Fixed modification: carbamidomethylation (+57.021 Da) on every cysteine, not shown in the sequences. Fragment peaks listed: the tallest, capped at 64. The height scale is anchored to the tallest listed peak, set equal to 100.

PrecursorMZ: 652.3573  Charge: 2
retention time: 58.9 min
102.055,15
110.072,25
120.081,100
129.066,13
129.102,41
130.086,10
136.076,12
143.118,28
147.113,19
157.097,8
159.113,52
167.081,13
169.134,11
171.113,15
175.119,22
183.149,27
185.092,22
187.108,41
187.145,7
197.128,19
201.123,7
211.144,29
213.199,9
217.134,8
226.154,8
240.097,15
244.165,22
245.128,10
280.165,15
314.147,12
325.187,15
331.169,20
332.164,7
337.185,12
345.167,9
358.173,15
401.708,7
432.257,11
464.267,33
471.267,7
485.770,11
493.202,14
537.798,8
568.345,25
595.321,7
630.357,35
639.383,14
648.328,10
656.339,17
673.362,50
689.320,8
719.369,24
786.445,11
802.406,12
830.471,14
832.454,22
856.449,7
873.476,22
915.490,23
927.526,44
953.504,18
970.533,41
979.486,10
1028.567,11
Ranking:
* SVFPSLPK[Carbamyl]TER, 0.90
Calculated mass: 1302.6932 Da | Precursor mass error: +5.2 ppm | Intensity explained: 34% | Backbone bonds with an ion: 6 of 10 | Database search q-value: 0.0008 | From protein: Actin-interacting protein 1 (DPMN_067176, A0A9D4BL51) | Position in protein: 8-18 | Protein's organism: Dreissena polymorpha | Neutral mass: 1302.700 Da
What each peak is: 102.055 = immonium E; 120.081 = immonium F; 159.113 = a2; 175.119 = y1; 187.108 = b2; 337.185 = y5^2; 485.770 = y8^2; 656.339 = y5-NH3; 673.362 = y5; 786.445 = y6; 856.449 = y7-NH3; 873.476 = y7; 953.504 = y8-NH3; 970.533 = y8

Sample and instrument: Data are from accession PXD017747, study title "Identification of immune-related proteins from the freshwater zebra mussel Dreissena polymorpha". The origin of the sample is Dreissena polymorpha. Digestion: trypsin. The data come from Q Exactive HF.